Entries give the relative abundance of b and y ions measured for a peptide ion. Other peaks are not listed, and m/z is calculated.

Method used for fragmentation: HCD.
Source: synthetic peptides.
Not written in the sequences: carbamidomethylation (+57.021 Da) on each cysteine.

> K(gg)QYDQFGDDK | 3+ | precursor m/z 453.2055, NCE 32
147.113,24 = y1
262.140,74 = y2
291.132,5 = y5^2
325.151,4 = b4^2
371.204,35 = b2
377.167,15 = y3
434.188,100 = y4
534.267,18 = b3
581.257,59 = y5
649.294,23 = b4
709.315,6 = y6
777.353,15 = b5
824.342,7 = y7
987.405,1 = y8

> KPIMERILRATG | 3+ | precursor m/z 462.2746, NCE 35
393.751,3 = y7^2
523.792,8 = y9^2
580.334,13 = y10^2
628.861,100 = y11^2
630.393,2 = y6

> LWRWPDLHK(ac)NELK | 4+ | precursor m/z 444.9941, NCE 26
147.113,8 = y1
260.197,11 = y2
300.171,2 = b2
321.679,3 = b4^2
379.208,2 = y9^3
405.727,11 = y6^2
427.719,1 = b6^2
456.272,2 = b3
462.269,36 = y7^2
493.269,18 = y11^3
503.282,3 = y4
506.593,2 = b11^3
519.783,4 = y8^2
555.295,100 = y12^3
568.309,13 = y9^2
642.351,2 = b4
661.349,1 = y10^2
673.388,11 = y5
694.865,4 = b10^2
759.386,8 = b11^2
810.447,3 = y6
854.431,4 = b6

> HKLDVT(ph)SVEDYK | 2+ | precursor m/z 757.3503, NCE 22
147.113,13 = y1
266.161,81 = b2
310.176,100 = y2
379.245,21 = b3
425.203,20 = y3
494.272,19 = b4
554.246,11 = y4
593.341,21 = b5
684.298,12 = b11^2
688.821,42 = y11^2
740.346,53 = y6
921.360,15 = y7
960.455,11 = b8
1020.429,16 = y8
1089.498,10 = b9
1135.455,16 = y9
1204.525,76 = b10
1248.540,68 = y10
1367.588,14 = b11

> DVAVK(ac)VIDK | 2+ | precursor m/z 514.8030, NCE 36
147.113,15 = y1
215.103,100 = b2
262.140,37 = y2
286.140,37 = b3
322.703,4 = y5^2
372.237,9 = y6^2
375.224,50 = y3
385.208,4 = b4
474.292,45 = y4
644.398,89 = y5
743.466,44 = y6
814.503,92 = y7

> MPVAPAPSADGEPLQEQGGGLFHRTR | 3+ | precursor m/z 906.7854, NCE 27
229.101,5 = b2
328.169,25 = b3
399.206,24 = b4
496.259,2 = b5
564.805,2 = y10^2
567.296,6 = b6
751.381,1 = b8
798.424,10 = y14^2
891.456,27 = y16^2
948.969,4 = y17^2
984.488,4 = y18^2
1028.004,3 = y19^2
1076.530,30 = y20^2
1112.049,9 = y21^2
1123.509,1 = b12
1160.575,100 = y22^2
1196.094,21 = y23^2
1245.628,11 = y24^2
1294.154,3 = y25^2
1595.840,1 = y14

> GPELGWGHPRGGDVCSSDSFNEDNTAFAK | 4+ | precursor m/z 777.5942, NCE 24
147.113,27 = y1
155.081,17 = b2
218.150,38 = y2
284.124,30 = b3
365.218,48 = y3
397.208,10 = b4
436.255,27 = y4
454.230,12 = b5
505.233,18 = y9^2
537.303,16 = y5
622.283,18 = y11^2
651.283,43 = b19^3
651.346,36 = y6
708.344,27 = b14^2
723.313,11 = y13^2
766.373,98 = y7
788.360,44 = b15^2
823.356,13 = y23^3
831.876,20 = b16^2
875.392,18 = b17^2
885.382,13 = y24^3
895.416,67 = y8
931.442,12 = b9
932.905,61 = b18^2
976.421,93 = b19^2
1009.458,100 = y9
1049.955,34 = b20^2
1106.977,24 = b21^2
1156.527,16 = y10

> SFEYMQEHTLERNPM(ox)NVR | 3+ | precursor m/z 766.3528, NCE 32
175.119,36 = y1
235.108,100 = b2
364.150,73 = b3
451.735,5 = y7^2
527.214,18 = b4
572.798,9 = y9^2
623.322,14 = y10^2
632.318,14 = y5
691.852,41 = y11^2
756.373,41 = y12^2
820.402,64 = y13^2
833.370,5 = b13^2
885.922,77 = y14^2
967.454,73 = y15^2
1031.975,64 = y16^2

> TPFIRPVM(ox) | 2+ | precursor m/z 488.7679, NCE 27
166.053,9 = y1
199.108,15 = b2
346.176,8 = b3
362.174,6 = y3
389.718,8 = y6^2
406.245,9 = b7^2
438.244,100 = y7^2
459.260,2 = b4
518.276,21 = y4
615.361,4 = b5
631.360,31 = y5
778.428,57 = y6
811.482,5 = b7
875.481,8 = y7